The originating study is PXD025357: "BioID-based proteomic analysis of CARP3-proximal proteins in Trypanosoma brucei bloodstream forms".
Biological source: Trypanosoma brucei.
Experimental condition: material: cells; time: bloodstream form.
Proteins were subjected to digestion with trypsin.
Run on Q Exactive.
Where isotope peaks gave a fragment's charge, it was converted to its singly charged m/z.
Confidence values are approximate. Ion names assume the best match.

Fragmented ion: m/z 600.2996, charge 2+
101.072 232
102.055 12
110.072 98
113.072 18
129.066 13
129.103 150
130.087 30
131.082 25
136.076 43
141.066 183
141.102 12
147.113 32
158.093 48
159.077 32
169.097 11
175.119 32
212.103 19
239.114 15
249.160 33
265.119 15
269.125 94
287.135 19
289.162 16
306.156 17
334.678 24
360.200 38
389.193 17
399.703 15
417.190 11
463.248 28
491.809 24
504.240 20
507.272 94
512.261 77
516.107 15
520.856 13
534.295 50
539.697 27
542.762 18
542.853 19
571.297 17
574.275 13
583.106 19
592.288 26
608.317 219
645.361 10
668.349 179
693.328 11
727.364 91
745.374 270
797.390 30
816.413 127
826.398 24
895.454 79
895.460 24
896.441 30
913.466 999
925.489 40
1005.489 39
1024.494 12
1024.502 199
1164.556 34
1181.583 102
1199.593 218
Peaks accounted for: immonium Q (101.072), immonium H (110.072), int. AG (129.066), a2 (131.082), b2-H2O (141.066), int. PA-CO (141.102), y1-NH3 (158.093), b2 (159.077), int. PA (169.097), y1 (175.119), int. HT (239.114), b3-H2O (269.125), b3 (287.135), y3 (289.162), int. PAH (306.156), y4 (360.200), y8-H2O++ (399.703), b11-H2O++ (504.240), y5 (507.272), y10-H2O++ (512.261), b6-H2O (574.275), b6 (592.288), y6 (608.317), b7 (693.328), y7-H2O (727.364), y7 (745.374), y8 (816.413), y9-H2O (895.454), y9-NH3 (896.441), y9 (913.466), y10-NH3 (1024.494), precursor (1199.593)
Possible peptides:
- GTQPAHTFAGGR: 99%
Modified residues: none | Elemental formula: C51H78N18O16 | Mass error: +0.3 ppm | Bonds covered: 9 of 11 | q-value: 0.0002 | Protein match: adenine phosphoribosyltransferase (Tb07.43M14.180, Q57V32) | Position in protein: 183-194 | Organism: Trypanosoma brucei | Observed mass: 1198.585 Da | Order not fixed by the main ion series: G1-T2